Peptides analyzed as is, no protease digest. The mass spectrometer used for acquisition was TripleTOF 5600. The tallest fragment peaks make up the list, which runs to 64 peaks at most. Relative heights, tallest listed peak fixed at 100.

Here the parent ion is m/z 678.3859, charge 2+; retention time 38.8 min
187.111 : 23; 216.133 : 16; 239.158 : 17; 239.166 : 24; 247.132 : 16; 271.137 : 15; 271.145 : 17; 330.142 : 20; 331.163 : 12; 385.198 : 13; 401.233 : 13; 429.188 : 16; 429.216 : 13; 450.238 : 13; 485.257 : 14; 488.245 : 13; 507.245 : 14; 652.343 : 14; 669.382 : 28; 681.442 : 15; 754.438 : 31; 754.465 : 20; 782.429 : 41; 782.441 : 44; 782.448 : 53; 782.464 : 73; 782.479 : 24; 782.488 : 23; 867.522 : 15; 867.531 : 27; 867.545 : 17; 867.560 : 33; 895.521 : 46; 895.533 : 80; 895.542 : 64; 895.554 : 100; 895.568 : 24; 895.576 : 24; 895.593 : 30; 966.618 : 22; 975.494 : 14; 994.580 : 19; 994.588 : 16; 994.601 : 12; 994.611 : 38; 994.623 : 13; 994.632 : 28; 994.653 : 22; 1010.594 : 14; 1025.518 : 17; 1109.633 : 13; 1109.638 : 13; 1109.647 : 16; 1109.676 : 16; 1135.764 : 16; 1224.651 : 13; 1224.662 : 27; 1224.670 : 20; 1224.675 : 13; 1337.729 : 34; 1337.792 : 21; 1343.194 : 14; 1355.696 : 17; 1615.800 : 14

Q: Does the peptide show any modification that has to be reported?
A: No, none.

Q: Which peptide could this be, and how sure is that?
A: DVGGRIAIIVDDI [99%]

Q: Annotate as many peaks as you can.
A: {"y2": 247.13, "b5": 485.26, "b7": 669.38, "b8": 782.45, "b9": 895.53, "b10": 994.60, "b11": 1109.63, "b12": 1224.66, "y9-NH3": 1010.59, "b7-NH3": 652.34, "a2": 187.11, "a8": 754.47, "a9": 867.55, "a10": 966.62}

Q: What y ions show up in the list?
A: y2.